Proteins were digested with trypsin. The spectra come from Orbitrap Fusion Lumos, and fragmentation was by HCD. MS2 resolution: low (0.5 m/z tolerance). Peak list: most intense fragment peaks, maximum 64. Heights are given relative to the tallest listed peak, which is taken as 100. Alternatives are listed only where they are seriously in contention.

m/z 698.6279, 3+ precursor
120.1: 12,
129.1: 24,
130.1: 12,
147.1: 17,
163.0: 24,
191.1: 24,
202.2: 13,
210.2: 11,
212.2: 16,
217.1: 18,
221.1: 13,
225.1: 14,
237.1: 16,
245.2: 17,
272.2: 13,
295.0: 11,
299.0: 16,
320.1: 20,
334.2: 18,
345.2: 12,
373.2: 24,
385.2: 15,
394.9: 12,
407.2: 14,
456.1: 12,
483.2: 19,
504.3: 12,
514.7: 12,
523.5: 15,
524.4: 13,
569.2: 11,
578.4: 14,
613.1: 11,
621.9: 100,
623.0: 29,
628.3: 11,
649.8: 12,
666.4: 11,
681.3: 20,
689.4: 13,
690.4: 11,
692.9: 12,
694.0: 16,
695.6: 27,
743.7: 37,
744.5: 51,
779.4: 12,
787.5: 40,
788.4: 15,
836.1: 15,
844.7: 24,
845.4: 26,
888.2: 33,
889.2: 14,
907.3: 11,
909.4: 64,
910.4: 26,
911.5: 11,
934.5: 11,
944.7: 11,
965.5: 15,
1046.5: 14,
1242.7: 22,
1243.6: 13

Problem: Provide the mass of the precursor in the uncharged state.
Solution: It comes to 2092.862 Da, via (m/z − 1.00728) × 3.

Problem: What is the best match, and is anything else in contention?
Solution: SCESNSPFPVHPGTAECCTK
Confidence: secure

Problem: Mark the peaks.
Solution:
621.9,y12²⁺
909.4,y9
787.5,y15²⁺
743.7,y14²⁺
888.2,y17²⁺
695.6,y13²⁺
910.4,y9 isotope
163.0,a2
129.1,y1-H2O
844.7,y16²⁺
191.1,b2
1242.7,y12
320.1,b3
334.2,y3-NH3
147.1,y1
965.5,b19-H2O²⁺
407.2,b4
1046.5,y10
1243.6,y12 isotope
120.1,Imm-F
692.9,precursor-H2O³⁺

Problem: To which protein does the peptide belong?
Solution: Vitamin D-binding protein (GC, P02774), residues 95 to 114.

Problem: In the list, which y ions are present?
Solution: y1, y9, y10, y12, y13, y14, y15, y16 and y17.